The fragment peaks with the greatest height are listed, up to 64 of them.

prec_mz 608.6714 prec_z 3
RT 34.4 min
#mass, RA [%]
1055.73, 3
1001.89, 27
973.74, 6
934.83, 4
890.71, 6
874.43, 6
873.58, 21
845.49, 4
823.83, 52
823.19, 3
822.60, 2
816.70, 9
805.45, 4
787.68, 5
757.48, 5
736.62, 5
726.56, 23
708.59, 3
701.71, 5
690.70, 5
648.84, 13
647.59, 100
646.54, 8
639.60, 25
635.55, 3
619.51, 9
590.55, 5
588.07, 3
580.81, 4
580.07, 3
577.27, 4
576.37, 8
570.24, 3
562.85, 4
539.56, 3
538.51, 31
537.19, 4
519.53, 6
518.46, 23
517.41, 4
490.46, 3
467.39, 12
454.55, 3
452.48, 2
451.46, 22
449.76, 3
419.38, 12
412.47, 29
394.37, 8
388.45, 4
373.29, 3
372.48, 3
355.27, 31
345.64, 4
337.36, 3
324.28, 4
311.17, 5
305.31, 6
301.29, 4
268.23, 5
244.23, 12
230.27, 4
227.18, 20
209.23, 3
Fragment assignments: y_5++ = 412.47, b_1 = 419.38, y_1 = 451.46, y_1 13C = 452.48, y_6-H2O++ = 467.39, a_2 = 490.46, b_2 = 518.46, b_2 13C = 519.53, y_2 = 538.51, y_2 13C = 539.56, a_3 = 619.51, y_3 = 639.60, b_3 = 647.59, y_4-H2O = 708.59, y_4 = 726.56, b_5 = 873.58, b_5 13C = 874.43
Proposed sequence: (+304.21)-NVEPEQPSTSK(+304.21)
Reliability: 0.99
Calculated mass: 1822.9922 Da | Explained intensity: 50% | Bond coverage: 9 of 10 | Taxon: Mus musculus | Measured neutral mass: 1822.992 Da | Residues the ladder does not order: P4-E5

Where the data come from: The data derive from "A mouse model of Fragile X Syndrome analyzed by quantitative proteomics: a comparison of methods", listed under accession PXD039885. Taxon: Mus musculus. Proteolysis: trypsin. The spectra come from Orbitrap Eclipse, and fragmentation was by HCD. MS2 resolution: low (0.5 m/z tolerance).